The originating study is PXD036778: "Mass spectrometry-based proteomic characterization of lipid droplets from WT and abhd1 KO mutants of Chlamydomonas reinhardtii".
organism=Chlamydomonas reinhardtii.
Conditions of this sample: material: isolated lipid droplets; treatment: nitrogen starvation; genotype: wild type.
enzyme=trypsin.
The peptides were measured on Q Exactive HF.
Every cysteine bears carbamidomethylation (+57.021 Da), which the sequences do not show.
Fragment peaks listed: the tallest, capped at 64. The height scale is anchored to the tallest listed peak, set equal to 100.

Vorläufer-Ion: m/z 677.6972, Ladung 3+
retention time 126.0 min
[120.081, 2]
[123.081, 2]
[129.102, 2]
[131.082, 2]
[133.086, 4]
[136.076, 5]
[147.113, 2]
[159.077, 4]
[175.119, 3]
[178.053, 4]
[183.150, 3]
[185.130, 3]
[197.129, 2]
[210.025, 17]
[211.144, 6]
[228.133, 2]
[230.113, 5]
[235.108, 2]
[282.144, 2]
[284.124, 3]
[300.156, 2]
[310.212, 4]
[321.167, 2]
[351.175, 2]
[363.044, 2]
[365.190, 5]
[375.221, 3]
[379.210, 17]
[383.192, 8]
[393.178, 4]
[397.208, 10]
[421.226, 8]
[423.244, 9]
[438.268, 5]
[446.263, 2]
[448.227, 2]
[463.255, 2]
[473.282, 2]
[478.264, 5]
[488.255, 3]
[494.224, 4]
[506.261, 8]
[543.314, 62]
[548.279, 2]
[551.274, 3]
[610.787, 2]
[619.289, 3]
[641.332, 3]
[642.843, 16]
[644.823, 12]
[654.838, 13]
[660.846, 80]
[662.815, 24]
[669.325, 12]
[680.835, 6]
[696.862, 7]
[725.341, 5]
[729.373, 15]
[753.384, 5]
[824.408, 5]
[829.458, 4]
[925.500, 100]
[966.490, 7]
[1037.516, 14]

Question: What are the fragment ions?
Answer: {"925.500": "y9", "543.314": "y5", "729.373": "y7", "669.325": "b6", "397.208": "internal-DPAL", "506.261": "b5", "383.192": "internal-PVAD", "211.144": "internal-PL", "365.190": "y7(2+)", "136.076": "imm. Y", "438.268": "internal-PLVQ", "478.264": "a5", "230.113": "b3", "159.077": "b2", "393.178": "b4", "310.212": "internal-PLV", "641.332": "a6", "375.221": "y3", "488.255": "b5-H2O", "183.150": "internal-PL-CO", "185.130": "internal-AL", "284.124": "internal-ADP", "463.255": "y9(2+)", "300.156": "internal-ALD", "235.108": "internal-AY", "131.082": "a2", "228.133": "internal-VQ", "129.102": "y1-H2O", "197.129": "internal-PV", "446.263": "y4", "321.167": "y6-NH3(2+)", "147.113": "y1"}

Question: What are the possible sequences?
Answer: SAAYLYPLVQPVADPALDK
P(correct): 0.99
Other contenders: nothing close